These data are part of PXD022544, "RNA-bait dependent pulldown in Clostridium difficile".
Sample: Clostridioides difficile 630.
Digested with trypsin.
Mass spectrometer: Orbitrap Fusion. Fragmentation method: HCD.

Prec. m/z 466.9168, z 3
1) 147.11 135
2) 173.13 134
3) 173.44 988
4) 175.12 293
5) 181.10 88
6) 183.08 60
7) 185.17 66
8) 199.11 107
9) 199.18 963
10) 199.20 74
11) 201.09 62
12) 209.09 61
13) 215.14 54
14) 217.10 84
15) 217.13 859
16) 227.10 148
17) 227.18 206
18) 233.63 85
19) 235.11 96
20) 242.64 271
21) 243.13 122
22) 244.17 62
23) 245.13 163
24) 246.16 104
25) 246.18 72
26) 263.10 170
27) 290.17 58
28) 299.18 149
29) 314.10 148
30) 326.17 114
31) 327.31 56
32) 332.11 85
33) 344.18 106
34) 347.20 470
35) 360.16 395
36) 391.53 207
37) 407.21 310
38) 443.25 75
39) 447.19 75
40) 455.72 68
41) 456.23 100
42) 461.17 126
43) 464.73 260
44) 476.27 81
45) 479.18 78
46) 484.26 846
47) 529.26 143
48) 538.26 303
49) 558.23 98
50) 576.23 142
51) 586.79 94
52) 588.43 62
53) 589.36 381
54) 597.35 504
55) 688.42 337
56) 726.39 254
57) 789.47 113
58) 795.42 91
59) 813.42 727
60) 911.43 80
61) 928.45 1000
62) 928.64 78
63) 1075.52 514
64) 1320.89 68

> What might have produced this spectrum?
1. LLPFDSEIHTAR [firm]

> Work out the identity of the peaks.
{"y1": 175.12, "a2": 199.18, "internal-EI-28": 215.14, "internal-PF-28": 217.13, "b2": 227.18, "y4-18(2+)": 233.63, "internal-FD-28": 235.11, "y4(2+)": 242.64, "internal-EI": 243.13, "internal-PF": 245.13, "y2": 246.16, "internal-FD": 263.10, "y5-18(2+)": 290.17, "y5(2+)": 299.18, "y3": 347.20, "internal-PFD": 360.16, "y10(3+)": 391.53, "y7(2+)": 407.21, "internal-PFDS": 447.19, "y8-18(2+)": 455.72, "y8(2+)": 464.73, "internal-FDSE": 479.18, "y4": 484.26, "y9-18(2+)": 529.26, "y9(2+)": 538.26, "internal-PFDSE": 576.23, "y10(2+)": 586.79, "y5": 597.35, "y6": 726.39, "y7-18": 795.42, "y7": 813.42, "y8-17": 911.43, "y8": 928.45, "y9": 1075.52}